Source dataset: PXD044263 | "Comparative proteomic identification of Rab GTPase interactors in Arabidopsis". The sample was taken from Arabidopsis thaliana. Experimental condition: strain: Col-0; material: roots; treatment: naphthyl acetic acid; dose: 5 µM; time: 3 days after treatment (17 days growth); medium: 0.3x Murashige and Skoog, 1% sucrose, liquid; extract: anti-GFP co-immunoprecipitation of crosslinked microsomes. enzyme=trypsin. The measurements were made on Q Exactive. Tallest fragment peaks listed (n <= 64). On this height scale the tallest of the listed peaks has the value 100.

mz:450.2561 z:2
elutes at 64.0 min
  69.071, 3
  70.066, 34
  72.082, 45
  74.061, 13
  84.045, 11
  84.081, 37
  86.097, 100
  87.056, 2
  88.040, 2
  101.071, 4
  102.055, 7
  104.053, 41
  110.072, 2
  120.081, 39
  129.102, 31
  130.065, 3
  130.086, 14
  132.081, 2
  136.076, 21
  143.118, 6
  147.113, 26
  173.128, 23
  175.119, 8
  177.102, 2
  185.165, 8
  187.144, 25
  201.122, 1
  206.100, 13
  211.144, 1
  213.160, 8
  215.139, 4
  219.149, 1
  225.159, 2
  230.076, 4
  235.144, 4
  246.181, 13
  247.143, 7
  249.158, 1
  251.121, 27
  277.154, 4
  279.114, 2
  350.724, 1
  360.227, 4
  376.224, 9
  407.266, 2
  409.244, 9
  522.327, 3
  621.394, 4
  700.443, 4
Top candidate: MFVIYVK
Estimated confidence: confident, 99%
PTMs: none
Formula: C45H70N8O9S
Theoretical neutral mass: 898.4986 Da
Matched intensity: 71%
Cleavages seen: 5 of 6
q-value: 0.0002
Observed mass: 898.498 Da
Residues the ladder does not order: M1-F2
Fragment matches: [(72.082, "imm. V"), (84.081, "imm. K-17"), (86.097, "imm. L/I"), (104.053, "imm. M"), (120.081, "imm. F"), (129.102, "y1-18"), (130.086, "y1-17"), (136.076, "imm. Y"), (147.113, "y1"), (185.165, "int. VI-28"), (213.160, "int. VI"), (219.149, "int. FV-28"), (246.181, "y2"), (247.143, "int. FV"), (249.158, "int. IY-28"), (251.121, "a2"), (277.154, "int. IY"), (279.114, "b2"), (360.227, "int. FVI"), (376.224, "y6-17^2"), (409.244, "y3"), (522.327, "y4"), (621.394, "y5")]